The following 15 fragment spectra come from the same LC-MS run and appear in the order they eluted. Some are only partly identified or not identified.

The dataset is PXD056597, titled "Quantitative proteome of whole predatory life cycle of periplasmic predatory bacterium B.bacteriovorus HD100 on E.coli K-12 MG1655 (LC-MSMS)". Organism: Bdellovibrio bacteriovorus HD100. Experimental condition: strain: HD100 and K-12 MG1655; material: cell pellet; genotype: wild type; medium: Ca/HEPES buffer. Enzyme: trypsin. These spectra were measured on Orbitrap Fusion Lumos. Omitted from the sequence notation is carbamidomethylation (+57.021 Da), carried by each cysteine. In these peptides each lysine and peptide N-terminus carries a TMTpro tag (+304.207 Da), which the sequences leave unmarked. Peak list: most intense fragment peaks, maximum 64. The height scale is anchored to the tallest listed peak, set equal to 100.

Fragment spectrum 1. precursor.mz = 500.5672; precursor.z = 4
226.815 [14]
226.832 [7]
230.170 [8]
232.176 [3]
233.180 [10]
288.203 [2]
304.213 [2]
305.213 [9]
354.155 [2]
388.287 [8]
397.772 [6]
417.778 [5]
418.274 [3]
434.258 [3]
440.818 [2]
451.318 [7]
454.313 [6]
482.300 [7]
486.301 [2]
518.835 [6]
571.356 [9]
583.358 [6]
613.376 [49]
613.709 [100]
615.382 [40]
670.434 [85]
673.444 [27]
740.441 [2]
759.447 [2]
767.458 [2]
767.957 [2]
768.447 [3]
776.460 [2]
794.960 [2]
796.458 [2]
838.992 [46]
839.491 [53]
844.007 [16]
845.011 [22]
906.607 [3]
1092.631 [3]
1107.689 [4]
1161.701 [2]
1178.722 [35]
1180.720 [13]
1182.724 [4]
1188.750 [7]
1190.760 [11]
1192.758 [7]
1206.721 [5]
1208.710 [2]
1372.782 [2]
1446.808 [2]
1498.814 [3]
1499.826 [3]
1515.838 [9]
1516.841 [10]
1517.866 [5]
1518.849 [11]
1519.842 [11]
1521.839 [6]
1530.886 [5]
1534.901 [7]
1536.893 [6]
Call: GKIEENKLR, probability 0.90
Organism: Bdellovibrio bacteriovorus; Neutral mass: 1998.240 Da
Peak annotations:
y2 288.203
tag ion 305.213
b2^2 397.772
y4^2 417.778
b3^2 454.313
y5^2 482.300
b4^2 518.835
b7^3 571.356
b5^2 583.358
y6 1092.631

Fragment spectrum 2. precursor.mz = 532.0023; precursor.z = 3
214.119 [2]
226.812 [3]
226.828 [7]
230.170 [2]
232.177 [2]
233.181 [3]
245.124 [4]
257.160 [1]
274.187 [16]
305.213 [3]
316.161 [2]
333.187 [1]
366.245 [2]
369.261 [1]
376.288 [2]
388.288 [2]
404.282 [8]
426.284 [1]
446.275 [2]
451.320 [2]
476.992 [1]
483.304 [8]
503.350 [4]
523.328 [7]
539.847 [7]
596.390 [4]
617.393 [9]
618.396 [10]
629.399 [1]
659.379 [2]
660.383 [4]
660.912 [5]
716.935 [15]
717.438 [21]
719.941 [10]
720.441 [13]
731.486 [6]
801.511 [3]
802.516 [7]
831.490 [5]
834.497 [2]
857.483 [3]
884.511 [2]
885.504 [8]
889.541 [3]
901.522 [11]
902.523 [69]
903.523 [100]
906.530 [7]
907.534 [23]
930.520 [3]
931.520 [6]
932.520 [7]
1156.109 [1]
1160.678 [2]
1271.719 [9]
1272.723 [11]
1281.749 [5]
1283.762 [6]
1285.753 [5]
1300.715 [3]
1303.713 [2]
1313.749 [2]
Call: KNNIIEVR, probability 0.90
Organism: Bdellovibrio bacteriovorus; Neutral mass: 1592.985 Da
Peak annotations:
y2-17 257.160
y2 274.187
tag ion 305.213
b1^2 369.261
b2^2 426.284
b3^2 483.304
b4^2 539.847
b5^2 596.390
y5 629.399
b6^2 660.912
y7 857.483
Probable co-eluting peptide: VVNLASR/2 at m/z 531.83, with y3 333.187, y4 446.275, b2 503.350, b3 617.393, y6 659.379, b5 801.511

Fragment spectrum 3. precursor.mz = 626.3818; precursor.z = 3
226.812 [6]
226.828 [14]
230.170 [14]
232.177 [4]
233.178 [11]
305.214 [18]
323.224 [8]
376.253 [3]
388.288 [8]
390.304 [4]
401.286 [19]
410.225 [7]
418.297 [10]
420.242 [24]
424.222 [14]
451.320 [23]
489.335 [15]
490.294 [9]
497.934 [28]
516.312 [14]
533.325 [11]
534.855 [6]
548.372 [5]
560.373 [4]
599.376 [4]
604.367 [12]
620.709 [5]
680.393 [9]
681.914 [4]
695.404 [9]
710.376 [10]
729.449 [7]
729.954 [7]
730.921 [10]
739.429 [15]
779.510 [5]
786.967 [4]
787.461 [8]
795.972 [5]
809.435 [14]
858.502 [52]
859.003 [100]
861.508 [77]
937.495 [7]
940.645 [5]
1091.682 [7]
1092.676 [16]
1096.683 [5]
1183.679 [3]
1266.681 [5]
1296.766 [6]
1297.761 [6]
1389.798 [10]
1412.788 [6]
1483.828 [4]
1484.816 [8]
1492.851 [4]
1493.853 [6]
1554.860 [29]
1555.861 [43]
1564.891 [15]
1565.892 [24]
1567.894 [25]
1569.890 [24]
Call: DLFEQGKK, probability 0.90
Organism: Bdellovibrio bacteriovorus; Neutral mass: 1876.124 Da
Peak annotations:
tag ion 305.214
b1 420.242
y1 451.320
b2 533.325
y4^2 534.855
y5^2 599.376
prec-17^3 620.709
b3 680.393
y7^2 729.449
y7^2 iso1 729.954
b4 809.435
b5 937.495
y3 940.645

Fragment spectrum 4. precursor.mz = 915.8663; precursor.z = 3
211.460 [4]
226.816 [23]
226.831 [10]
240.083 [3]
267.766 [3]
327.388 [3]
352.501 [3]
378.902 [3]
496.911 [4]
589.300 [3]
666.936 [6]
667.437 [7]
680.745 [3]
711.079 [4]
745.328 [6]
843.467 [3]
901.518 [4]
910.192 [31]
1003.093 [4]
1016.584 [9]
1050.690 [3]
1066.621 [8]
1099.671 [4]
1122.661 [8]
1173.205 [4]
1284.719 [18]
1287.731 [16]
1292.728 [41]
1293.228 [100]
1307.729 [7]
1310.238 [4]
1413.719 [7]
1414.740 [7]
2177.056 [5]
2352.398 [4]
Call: TKQPIRPTSVGEEVLQQAR, probability 0.60 / something unlisted, probability 0.40
Neutral mass: 2744.577 Da
Peak annotations:
b6^2 666.936
b6^2 iso1 667.437
y7 843.467
prec-17^3 910.192
b13^2 1016.584
b15^2 1122.661
y13 1413.719

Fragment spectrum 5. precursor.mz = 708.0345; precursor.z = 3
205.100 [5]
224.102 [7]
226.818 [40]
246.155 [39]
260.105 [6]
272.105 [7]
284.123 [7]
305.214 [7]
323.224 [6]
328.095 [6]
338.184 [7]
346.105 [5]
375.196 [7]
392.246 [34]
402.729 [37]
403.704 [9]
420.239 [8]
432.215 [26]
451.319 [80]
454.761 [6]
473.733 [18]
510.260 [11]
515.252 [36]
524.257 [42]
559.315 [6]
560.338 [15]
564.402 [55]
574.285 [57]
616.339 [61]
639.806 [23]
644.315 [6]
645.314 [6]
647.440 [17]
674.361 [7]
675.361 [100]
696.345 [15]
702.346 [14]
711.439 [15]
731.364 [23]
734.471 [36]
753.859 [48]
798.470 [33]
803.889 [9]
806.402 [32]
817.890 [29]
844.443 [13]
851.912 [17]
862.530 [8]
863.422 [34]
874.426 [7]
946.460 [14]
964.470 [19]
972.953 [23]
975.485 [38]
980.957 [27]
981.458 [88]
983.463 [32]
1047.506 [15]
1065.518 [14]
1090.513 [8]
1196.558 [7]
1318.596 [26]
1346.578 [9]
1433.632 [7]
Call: SPADMGTTMQSM[Oxidation]LK, probability 0.99
Organism: Bdellovibrio bacteriovorus; Neutral mass: 2121.082 Da
Peak annotations:
internal PAD 284.123
tag ion 305.214
b1 392.246
y1 451.319
y5-18^2 454.761
b3 560.338
y2 564.402
y3-64 647.440
b4 675.361
y3 711.439
y4-64 734.471
y4 798.470
b5 806.402
y5-64 862.530
b6 863.422
b7-18 946.460
b7 964.470
b8-18 1047.506
b8 1065.518
b9 1196.558
Probable co-eluting peptide: DRLDNNDMIDQLEAR/3 at m/z 708.02, with y2 246.155, y3 375.196, y5 616.339, y6 731.364, y8 975.485, y9 1090.513, y11 1318.596, y12 1433.632

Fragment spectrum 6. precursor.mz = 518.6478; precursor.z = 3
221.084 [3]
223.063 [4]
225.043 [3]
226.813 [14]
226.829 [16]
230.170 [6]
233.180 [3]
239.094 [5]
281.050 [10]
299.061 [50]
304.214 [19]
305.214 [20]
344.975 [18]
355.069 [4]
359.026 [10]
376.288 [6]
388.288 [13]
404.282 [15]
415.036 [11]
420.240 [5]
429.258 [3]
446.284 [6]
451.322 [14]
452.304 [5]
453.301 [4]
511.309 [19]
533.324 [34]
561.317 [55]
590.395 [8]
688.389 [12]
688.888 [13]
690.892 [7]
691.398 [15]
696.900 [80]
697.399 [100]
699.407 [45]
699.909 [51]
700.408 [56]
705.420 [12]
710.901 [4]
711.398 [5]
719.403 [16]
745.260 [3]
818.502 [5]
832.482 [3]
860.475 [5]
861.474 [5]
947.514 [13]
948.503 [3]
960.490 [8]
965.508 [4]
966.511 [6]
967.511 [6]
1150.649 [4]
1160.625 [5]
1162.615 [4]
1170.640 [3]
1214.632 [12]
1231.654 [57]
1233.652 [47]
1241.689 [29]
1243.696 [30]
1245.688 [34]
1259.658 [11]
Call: VEWLDRK, probability 0.99
Organism: Bdellovibrio bacteriovorus; Neutral mass: 1552.922 Da
Peak annotations:
y2^2 304.214
tag ion 305.214
a1 376.288
b1 404.282
y1 451.322
y5^2 511.309
b2 533.324
y2-17 590.395
y3-17 705.420
b3 719.403
y4-17 818.502
b4 832.482
b5 947.514
y6 1150.649

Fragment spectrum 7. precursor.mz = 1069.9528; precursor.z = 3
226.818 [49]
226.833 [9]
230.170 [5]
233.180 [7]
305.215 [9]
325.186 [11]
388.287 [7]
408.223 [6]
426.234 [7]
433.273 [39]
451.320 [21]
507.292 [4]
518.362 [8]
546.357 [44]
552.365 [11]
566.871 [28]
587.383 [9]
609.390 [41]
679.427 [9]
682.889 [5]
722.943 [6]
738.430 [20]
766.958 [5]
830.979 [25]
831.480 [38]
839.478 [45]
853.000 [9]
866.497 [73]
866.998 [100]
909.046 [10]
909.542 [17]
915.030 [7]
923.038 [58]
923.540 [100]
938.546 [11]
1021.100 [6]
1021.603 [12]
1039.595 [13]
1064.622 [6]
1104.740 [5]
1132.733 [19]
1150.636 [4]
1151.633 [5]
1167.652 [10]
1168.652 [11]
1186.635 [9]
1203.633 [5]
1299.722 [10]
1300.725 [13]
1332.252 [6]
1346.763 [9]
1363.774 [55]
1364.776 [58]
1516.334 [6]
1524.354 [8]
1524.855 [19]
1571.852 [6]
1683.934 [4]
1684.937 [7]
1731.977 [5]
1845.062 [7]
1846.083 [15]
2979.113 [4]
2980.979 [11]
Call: QLPGKPQSSEAIPVQTVTEGTK, probability 0.99
Organism: Bdellovibrio bacteriovorus; Neutral mass: 3206.837 Da
Peak annotations:
tag ion 305.215
internal PVQ 325.186
internal PVQT 426.234
b1 433.273
y1 451.320
a2 518.362
b2 546.357
y2 552.365
b5^2 566.871
internal PGK 587.383
y3 609.390
b7^2 679.427
b8^2 722.943
y4 738.430
b10^2 830.979
b10^2 iso1 831.480
y5 839.478
b11^2 866.497
b11^2 iso1 866.998
b12^2 923.038
b12^2 iso1 923.540
y6 938.546
b14^2 1021.100
b14^2 iso1 1021.603
y7 1039.595
a5 1104.740
b5 1132.733
y8-17 1150.636
y8-17 iso1 1151.633
y8 1167.652
y8 iso1 1168.652
y10 1363.774
y10 iso1 1364.776
b11 1731.977
b12 1845.062

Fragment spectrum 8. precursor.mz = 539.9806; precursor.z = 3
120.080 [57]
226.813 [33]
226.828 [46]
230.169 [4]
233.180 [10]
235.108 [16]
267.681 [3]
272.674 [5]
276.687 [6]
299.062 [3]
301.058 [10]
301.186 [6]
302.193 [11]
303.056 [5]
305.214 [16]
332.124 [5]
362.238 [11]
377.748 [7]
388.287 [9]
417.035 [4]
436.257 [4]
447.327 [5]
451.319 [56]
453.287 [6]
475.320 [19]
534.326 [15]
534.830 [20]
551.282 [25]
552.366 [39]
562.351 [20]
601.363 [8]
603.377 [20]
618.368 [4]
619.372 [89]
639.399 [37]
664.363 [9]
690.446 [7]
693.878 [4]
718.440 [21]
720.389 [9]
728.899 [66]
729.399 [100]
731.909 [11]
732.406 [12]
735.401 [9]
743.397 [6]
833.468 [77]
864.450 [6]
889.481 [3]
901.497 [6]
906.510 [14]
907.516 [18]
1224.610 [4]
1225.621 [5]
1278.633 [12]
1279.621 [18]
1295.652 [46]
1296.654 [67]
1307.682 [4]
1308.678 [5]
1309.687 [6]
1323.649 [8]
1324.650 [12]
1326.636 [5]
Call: MDLAEFKR, probability 0.75 / MDIAEFKR, probability 0.15
I/L variants: identical fragment masses.
Neutral mass: 1616.920 Da
Peak annotations, taking the likeliest candidate:
immonium F 120.080
tag ion 305.214
y3^2 377.748
b1 436.257
y6^2 534.326
b2 551.282
b3 664.363
b4 735.401
b5 864.450

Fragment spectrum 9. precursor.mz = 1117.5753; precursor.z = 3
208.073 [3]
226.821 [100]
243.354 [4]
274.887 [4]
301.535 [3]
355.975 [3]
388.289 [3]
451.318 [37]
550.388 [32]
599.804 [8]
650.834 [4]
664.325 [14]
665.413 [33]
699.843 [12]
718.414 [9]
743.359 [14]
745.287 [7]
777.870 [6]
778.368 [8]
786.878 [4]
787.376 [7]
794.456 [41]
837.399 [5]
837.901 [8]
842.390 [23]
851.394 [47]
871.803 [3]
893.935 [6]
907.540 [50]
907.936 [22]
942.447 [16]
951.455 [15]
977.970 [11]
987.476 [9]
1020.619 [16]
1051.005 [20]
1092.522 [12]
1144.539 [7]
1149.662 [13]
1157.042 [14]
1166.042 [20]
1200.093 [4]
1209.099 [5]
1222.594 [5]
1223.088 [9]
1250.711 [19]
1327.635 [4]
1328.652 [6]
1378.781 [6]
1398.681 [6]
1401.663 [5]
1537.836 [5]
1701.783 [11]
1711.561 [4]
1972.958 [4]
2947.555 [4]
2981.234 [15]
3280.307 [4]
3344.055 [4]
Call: RGAEYTSEEASSEISAQTEIIEDVK, probability 0.99
Organism: Bdellovibrio bacteriovorus; Neutral mass: 3349.704 Da
Peak annotations:
y1 451.318
y2 550.388
b8^2 599.804
b9^2 664.325
y3 665.413
b10^2 699.843
b4 718.414
b11^2 743.359
b12-18^2 777.870
b12-17^2 778.368
b12^2 786.878
b12^2 iso1 787.376
y4 794.456
b13-18^2 842.390
b13^2 851.394
y5 907.540
b14^2 907.936
b15-18^2 942.447
b15^2 951.455
b16-18^2 977.970
y6 1020.619
b17^2 1051.005
b18-18^2 1092.522
y7 1149.662
b19-18^2 1157.042
b19^2 1166.042
b20^2 1222.594
b20^2 iso1 1223.088
y8 1250.711
b9 1327.635
y9 1378.781
b10 1398.681
b13 1701.783
b16 1972.958

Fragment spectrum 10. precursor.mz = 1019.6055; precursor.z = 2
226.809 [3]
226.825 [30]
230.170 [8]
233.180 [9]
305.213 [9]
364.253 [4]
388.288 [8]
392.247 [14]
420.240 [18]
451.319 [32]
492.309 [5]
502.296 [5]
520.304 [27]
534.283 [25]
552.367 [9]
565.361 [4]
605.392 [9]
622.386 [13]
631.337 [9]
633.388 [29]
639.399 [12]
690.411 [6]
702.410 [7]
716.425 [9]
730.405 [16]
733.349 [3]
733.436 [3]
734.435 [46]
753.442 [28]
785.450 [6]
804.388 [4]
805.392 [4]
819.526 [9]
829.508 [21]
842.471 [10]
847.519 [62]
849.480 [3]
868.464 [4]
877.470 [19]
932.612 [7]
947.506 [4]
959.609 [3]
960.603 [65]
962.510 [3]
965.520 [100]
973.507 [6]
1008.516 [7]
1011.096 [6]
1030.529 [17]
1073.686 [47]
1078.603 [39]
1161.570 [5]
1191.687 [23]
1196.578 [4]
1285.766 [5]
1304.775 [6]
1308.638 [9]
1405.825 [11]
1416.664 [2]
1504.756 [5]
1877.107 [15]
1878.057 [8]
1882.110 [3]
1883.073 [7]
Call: SQITIILPDNSTK, probability 0.99
Organism: Bdellovibrio bacteriovorus; Neutral mass: 2037.196 Da
Peak annotations:
tag ion 305.213
a1 364.253
b1 392.247
y1 451.319
a2 492.309
b2-18 502.296
b2 520.304
y2 552.367
a3 605.392
b3 633.388
y3 639.399
b4-18 716.425
b4 734.435
y4 753.442
a5 819.526
b5-18 829.508
b5 847.519
y5 868.464
a6 932.612
y6-18 947.506
b6 960.603
y6 965.520
prec-17^2 1011.096
b7 1073.686
y7 1078.603
y8 1191.687
b9 1285.766
y9 1304.775
y10 1405.825
Probable co-eluting peptide: DNPVFMGMGYGNK/2 at m/z 1019.52, with b2 534.283, y2 565.361, y3 622.386, b3 631.337, b4 730.405, y4 785.450, y5 842.471, b5 877.470, y6 973.507, b6 1008.516, y7 1030.529, y8 1161.570, b8 1196.578, y9 1308.638, b10 1416.664, y11 1504.756

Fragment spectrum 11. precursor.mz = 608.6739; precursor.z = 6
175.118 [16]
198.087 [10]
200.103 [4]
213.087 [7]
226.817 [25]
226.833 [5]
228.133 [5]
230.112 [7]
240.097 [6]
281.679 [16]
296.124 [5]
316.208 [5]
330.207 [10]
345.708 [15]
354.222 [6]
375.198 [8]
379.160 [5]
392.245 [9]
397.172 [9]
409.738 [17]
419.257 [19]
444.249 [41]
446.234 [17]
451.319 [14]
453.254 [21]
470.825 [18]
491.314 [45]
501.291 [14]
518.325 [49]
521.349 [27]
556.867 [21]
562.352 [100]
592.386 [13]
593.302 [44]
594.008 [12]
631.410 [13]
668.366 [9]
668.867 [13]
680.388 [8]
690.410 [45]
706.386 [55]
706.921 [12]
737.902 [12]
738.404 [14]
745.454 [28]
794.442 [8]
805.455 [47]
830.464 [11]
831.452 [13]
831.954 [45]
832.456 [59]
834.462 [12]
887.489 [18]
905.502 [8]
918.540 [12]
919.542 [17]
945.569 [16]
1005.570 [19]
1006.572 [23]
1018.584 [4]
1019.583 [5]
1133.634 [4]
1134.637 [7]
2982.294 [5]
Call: NVLNLSPDTTIEITQYQNDAATGKK, probability 0.90
Organism: Bdellovibrio bacteriovorus; Neutral mass: 3646.000 Da
Peak annotations:
internal ATG 230.112
b1 419.257
y1 451.319
y3^2 470.825
b2 518.325
y4^2 521.349
y5^2 556.867
y6^2 592.386
b3 631.410
y8^2 706.921
b4 745.454
b6 945.569

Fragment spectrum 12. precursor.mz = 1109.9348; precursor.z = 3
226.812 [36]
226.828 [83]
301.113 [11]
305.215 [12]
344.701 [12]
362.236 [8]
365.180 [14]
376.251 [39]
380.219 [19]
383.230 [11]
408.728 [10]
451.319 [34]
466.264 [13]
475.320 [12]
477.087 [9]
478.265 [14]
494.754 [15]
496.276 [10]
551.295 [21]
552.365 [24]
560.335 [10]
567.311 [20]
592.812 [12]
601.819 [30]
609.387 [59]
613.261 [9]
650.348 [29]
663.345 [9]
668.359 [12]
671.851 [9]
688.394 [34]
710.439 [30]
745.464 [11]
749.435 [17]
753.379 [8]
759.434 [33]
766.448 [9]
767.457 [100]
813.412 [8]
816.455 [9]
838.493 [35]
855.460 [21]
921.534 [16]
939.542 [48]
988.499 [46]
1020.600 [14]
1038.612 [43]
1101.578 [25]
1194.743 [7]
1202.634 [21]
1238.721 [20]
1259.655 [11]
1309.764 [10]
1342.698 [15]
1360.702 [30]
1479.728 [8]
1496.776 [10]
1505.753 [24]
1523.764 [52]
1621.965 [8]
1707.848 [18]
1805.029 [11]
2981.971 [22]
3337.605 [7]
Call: APSGAAGGDLTGTYPSPTLATVVTAGTGTK, probability 0.99
Organism: Bdellovibrio bacteriovorus; Neutral mass: 3326.783 Da
Peak annotations:
internal AGGD 301.113
tag ion 305.215
b1 376.251
internal PTLA 383.230
y1 451.319
internal PSPTL 496.276
y2 552.365
b3 560.335
internal PSPTLA 567.311
y3 609.387
b5 688.394
y4 710.439
b6 759.434
y5 767.457
b7 816.455
y6 838.493
b8-18 855.460
y7-18 921.534
y7 939.542
b9 988.499
y8-18 1020.600
y8 1038.612
b10 1101.578
b11 1202.634
y10 1238.721
b12 1259.655
y11 1309.764
b13-18 1342.698
b13 1360.702
b14-18 1505.753
b14 1523.764
b16 1707.848
y16 1805.029

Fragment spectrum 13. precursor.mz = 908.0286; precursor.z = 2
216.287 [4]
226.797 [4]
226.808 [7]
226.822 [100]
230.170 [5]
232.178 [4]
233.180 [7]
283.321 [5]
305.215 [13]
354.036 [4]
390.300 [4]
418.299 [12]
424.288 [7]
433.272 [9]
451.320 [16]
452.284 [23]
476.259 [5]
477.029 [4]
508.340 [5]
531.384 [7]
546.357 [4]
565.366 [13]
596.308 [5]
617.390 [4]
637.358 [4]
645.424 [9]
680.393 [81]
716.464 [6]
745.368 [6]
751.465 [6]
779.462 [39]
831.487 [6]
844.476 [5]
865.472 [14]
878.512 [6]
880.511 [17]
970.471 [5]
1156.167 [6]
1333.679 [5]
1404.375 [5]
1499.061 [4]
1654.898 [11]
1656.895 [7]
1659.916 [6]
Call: LLNADISEFGK, probability 0.90
Organism: Bdellovibrio bacteriovorus; Neutral mass: 1814.043 Da
Peak annotations:
tag ion 305.215
a1 390.300
b1 418.299
y1 451.320
y2 508.340
b2 531.384
b3 645.424
b4 716.464
b5 831.487

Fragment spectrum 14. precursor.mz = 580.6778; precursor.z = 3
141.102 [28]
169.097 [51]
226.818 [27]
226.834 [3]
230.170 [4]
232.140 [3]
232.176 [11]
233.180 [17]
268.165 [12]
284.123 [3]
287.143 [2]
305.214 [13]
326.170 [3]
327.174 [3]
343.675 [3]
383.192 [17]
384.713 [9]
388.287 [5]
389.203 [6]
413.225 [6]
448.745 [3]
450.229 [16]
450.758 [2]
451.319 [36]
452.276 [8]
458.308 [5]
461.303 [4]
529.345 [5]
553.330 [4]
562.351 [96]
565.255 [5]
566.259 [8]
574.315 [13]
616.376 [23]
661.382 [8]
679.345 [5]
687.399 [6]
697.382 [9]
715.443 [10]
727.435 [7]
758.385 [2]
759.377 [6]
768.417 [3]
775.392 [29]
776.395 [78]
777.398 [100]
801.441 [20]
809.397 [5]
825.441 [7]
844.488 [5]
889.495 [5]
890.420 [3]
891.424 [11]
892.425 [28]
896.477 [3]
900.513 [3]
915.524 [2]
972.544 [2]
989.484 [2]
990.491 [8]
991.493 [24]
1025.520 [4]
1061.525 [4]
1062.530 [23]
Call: GPDLNVLFEK, probability 0.98
Organism: Bdellovibrio bacteriovorus; Neutral mass: 1739.012 Da
Peak annotations:
tag ion 305.214
internal PDL 326.170
y1 451.319
y2-18 562.351
b3 574.315
b4 687.399
y3 727.435
b5 801.441
b6 900.513

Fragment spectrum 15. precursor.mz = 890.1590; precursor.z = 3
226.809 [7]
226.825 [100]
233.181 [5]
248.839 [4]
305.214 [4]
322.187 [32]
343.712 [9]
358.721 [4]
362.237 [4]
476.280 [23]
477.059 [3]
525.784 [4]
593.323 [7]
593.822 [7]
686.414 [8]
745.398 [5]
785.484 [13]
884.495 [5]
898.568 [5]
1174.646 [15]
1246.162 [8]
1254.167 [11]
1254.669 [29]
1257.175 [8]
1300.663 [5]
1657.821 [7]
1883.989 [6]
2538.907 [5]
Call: GNPLVLLDEIDKMANDFR, probability 0.99
Organism: Bdellovibrio bacteriovorus; Neutral mass: 2667.455 Da
Peak annotations:
tag ion 305.214
y2 322.187
b1 362.237
b2 476.280
y7^2 593.323
y7^2 iso1 593.822
b4 686.414
b5 785.484
b6 898.568
y8 1300.663
y11 1657.821
y13 1883.989